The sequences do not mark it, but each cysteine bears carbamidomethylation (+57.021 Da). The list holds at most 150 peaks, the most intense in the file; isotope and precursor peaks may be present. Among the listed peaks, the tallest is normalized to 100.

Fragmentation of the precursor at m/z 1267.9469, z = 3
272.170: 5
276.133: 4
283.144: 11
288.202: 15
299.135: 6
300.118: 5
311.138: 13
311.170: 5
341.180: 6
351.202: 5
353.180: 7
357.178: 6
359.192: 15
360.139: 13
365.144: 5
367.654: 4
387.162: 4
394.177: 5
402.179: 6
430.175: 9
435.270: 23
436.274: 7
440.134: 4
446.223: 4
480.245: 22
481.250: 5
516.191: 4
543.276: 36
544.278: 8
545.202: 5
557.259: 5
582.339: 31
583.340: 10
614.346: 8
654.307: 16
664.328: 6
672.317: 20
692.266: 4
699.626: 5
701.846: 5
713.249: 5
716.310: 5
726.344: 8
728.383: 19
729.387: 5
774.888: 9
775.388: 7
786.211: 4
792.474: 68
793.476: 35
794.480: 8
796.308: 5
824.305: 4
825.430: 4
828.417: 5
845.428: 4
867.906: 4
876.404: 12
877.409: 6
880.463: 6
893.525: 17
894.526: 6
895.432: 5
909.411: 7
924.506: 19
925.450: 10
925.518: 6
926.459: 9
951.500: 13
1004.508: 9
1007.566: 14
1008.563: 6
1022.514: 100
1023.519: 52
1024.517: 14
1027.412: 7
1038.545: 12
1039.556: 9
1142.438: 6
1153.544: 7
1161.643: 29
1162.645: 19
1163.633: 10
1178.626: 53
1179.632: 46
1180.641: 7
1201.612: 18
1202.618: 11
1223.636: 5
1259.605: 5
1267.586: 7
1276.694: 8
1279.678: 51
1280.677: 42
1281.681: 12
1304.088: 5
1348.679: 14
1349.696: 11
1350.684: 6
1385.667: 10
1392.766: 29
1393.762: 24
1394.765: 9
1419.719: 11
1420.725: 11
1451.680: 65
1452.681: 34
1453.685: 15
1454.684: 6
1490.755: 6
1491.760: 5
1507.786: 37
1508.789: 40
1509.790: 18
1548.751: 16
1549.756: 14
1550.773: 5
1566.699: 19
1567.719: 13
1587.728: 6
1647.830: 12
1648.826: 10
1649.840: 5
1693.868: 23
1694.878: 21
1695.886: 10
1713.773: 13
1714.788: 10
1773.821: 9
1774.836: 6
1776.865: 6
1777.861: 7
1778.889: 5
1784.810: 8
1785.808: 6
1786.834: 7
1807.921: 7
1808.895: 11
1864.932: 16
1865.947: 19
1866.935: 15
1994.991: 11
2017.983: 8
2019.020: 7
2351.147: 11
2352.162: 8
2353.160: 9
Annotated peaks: 359.19 -> y3; 446.22 -> y4; 543.28 -> y5; 672.32 -> y6; 828.42 -> y8; 925.45 -> y9; 1022.51 -> y10; 1153.54 -> y11; 1451.68 -> y14; 726.34 -> y14++; 1566.70 -> y15; 1713.77 -> y16; 1784.81 -> y17; 614.35 -> b5; 728.38 -> b6; 825.43 -> b7; 924.51 -> b8; 1038.55 -> b9; 1201.61 -> b10; 1348.68 -> b11; 1419.72 -> b12; 1548.75 -> b13; 774.89 -> b13++; 1647.83 -> b14; 1776.87 -> b15; 2351.15 -> b20; 341.18 -> y3-H2O; 654.31 -> y6-H2O; 1004.51 -> y10-H2O; 701.85 -> b12-NH3++; 1259.61 -> b22-NH3++; 299.14 -> internal PSN; 300.12 -> internal DPS; 311.17 -> internal NPV; 351.20 -> internal PPGV; 357.18 -> internal VEQ; 430.18 -> internal PSNM; 480.25 -> internal PPGVE; 481.25 -> internal PPGVE iso1; 544.28 -> y5 iso1; 729.39 -> b6 iso1; 775.39 -> b13++ iso1; 925.52 -> b8 iso1; 926.46 -> y9 iso1; 1023.52 -> y10 iso1; 1024.52 -> y10 iso2; 1039.56 -> b9 iso1; 1202.62 -> b10 iso1; 1420.73 -> b12 iso1; 1452.68 -> y14 iso1; 1453.69 -> y14 iso2; 1454.68 -> y14 iso3; 1549.76 -> b13 iso1; 1648.83 -> b14 iso1; 1649.84 -> b14 iso2; 1714.79 -> y16 iso1; 1777.86 -> b15 iso1; 1785.81 -> y17 iso1; 2352.16 -> b20 iso1; 2353.16 -> b20 iso2
Match: MVLNRNPVNYFAEVEQLAFDPSNMPPGVEPSPDK, confident
Elemental formula: C169H257N43O53S2 | Mass error: +0.3 ppm | Protein: Catalase (CAT, A0A671V6X8) | Taxon: Sparus aurata

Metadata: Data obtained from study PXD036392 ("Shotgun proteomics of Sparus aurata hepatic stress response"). Origin (species): Sparus aurata. Label-free shotgun proteomics of gilthead seabream liver to characterise the hepatic stress response. Three separate trials (overcrowding, repeated net handling with air exposure, and hypoxia) each compared a control group with a challenged group in triplicate tanks, with two fish sampled per tank. Recorded for this sample: material: liver; trial: net handling; time: 45 days. Proteolysis: trypsin. The experiment used Q Exactive as its mass spectrometer.